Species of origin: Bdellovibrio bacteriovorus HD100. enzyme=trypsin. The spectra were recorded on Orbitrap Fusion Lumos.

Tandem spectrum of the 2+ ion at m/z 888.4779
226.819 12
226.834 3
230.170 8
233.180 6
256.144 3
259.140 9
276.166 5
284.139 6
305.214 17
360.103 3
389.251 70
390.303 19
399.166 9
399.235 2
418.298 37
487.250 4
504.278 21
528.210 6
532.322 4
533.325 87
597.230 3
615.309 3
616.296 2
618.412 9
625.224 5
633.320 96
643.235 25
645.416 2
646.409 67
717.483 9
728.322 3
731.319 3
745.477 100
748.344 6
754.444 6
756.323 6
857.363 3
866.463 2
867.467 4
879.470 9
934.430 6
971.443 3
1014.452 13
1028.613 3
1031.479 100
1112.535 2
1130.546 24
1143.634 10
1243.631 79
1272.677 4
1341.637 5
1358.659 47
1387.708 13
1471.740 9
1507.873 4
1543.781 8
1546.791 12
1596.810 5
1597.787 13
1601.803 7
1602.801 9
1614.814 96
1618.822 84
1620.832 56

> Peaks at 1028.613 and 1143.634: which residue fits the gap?
Observed difference: 115.021. Matching residue: aspartate (D). Residue mass: 115.027.

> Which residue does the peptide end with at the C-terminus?
It is arginine (R).

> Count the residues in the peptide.
The peptide is 12 residues long.

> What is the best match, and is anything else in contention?
(+304.21)-IDIVPWDEDITR (almost certain, 99%)

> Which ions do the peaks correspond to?
256.144 internal-PW-28 | 259.140 y2-17 | 276.166 y2 | 284.139 internal-PW | 305.214 tag ion | 360.103 internal-DED | 389.251 y3 | 390.303 a1 | 399.166 internal-PWD | 418.298 b1 | 487.250 y4-17 | 504.278 y4 | 528.210 internal-PWDE | 533.325 b2 | 615.309 y5-18 | 616.296 y5-17 | 618.412 a3 | 633.320 y5 | 643.235 internal-PWDED | 646.409 b3 | 717.483 a4 | 731.319 y6-17 | 745.477 b4 | 748.344 y6 | 756.323 internal-PWDEDI | 879.470 prec-18^2+ | 934.430 y7 | 1014.452 y8-17 | 1028.613 b6 | 1031.479 y8 | 1112.535 y9-18 | 1130.546 y9 | 1143.634 b7 | 1243.631 y10 | 1272.677 b8 | 1341.637 y11-17 | 1358.659 y11 | 1387.708 b9

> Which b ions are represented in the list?
b1, b2, b3, b4, b6, b7, b8 and b9.

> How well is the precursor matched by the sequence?
Since the calculated m/z is 888.4786, the error works out to -0.8 ppm.